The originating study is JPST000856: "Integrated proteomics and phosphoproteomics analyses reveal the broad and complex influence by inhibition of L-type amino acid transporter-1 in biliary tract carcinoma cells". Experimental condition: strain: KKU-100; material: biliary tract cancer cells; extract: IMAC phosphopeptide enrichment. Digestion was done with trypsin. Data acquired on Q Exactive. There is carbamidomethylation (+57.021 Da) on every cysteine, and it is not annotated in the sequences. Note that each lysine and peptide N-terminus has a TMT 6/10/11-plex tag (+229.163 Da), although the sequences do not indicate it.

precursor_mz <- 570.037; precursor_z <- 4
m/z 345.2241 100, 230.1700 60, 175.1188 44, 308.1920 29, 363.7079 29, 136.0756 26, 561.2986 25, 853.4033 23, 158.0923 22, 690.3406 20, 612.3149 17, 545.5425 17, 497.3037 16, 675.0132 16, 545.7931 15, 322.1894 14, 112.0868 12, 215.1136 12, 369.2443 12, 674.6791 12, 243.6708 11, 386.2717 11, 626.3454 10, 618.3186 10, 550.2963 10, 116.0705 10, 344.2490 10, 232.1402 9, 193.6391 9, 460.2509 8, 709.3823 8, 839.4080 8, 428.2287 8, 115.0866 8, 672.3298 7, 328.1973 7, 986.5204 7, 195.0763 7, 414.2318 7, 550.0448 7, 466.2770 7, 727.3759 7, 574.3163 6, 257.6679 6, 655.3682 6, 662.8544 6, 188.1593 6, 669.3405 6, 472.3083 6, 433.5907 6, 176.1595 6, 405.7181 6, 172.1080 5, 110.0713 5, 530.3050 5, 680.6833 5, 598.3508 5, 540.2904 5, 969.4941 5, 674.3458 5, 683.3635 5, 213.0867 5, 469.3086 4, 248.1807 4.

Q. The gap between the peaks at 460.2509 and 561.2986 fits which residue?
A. That is a gap of 101.0477, so it matches threonine (T) (residue mass 101.0477).

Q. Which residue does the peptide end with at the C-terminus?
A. Residue: arginine (R).

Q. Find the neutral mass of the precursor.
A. Neutral mass = 4 × (m/z − 1.00728) = 2276.119 Da.

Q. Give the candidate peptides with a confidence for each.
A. RQET(ph)ENKYETDLGR
How sure: confident, 99%

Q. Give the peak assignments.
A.
- 112.0868: imm(R-NH3)
- 136.0756: imm(Y)
- 158.0923: y1-NH3
- 175.1188: y1
- 193.6391: b1²⁺
- 215.1136: y2-NH3
- 230.1700: tag ion
- 232.1402: y2
- 257.6679: b2²⁺
- 322.1894: b3²⁺
- 328.1973: y3-NH3
- 345.2241: y3
- 363.7079: b4-H3PO4²⁺
- 386.2717: b1
- 428.2287: b5-H3PO4²⁺
- 460.2509: y4
- 472.3083: internal-NK
- 497.3037: b2-NH3
- 545.5425: p-H3PO4⁴⁺
- 545.7931: p-H3PO4⁴⁺ M+1
- 561.2986: y5
- 626.3454: b3-NH3
- 662.8544: y9²⁺
- 672.3298: y6-H2O
- 690.3406: y6
- 727.3759: y10²⁺
- 853.4033: y7
- 969.4941: b6-H3PO4

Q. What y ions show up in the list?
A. y1, y2, y3, y4, y5, y6, y7, y9 and y10.